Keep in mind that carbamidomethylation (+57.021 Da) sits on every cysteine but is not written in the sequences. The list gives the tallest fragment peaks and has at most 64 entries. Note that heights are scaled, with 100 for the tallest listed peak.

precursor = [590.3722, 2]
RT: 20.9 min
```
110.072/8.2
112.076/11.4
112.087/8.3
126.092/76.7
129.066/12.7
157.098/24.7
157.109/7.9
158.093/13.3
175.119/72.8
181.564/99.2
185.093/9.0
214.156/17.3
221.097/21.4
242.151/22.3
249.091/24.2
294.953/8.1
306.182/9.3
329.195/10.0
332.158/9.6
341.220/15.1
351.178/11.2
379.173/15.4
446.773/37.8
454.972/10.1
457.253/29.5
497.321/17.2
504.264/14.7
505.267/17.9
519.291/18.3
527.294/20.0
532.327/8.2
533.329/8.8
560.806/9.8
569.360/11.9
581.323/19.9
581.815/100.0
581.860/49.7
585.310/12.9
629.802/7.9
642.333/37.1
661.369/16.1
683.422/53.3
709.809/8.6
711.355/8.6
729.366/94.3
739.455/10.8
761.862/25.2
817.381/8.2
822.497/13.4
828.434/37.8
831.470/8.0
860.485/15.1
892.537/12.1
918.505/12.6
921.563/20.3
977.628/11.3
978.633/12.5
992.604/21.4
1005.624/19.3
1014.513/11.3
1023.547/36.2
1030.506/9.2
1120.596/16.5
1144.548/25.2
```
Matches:
- K(ac)AVRPQK(ac)LR (prob. 90%)
Mods: acetylation on K1 and acetylation on K7 | Molecular formula: C52H94N18O13 | Monoisotopic mass: 1178.7248 Da | Precursor error: +4.3 ppm | Backbone bonds with an ion: 5 of 8 | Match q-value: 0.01 | Protein's organism: Saccharomyces cerevisiae | Neutral mass: 1178.730 Da | Residues whose order the peaks leave open: K1-A2, P5-K7
Fragment ions:
126.092,immonium K(ac)-NH3
175.119,y1
683.422,y5
581.860,precursor-NH3++
446.773,b7++
242.151,b2
992.604,y8-NH3
921.563,y7-NH3
1005.624,b8
214.156,a2
497.321,b4
341.220,b3
822.497,y6-NH3
158.093,y1-NH3
978.633,a8 13C
892.537,b7
977.628,a8
112.087,immonium R-NH3
157.109,y1-H2O

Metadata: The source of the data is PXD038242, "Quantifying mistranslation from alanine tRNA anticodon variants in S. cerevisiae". The sample was sourced from Saccharomyces cerevisiae. Conditions of this sample: material: cells; medium: medium lacking leucine and uracil. The proteins underwent trypsin digestion. For these measurements the instrument was Orbitrap Eclipse and fragmentation was done by HCD.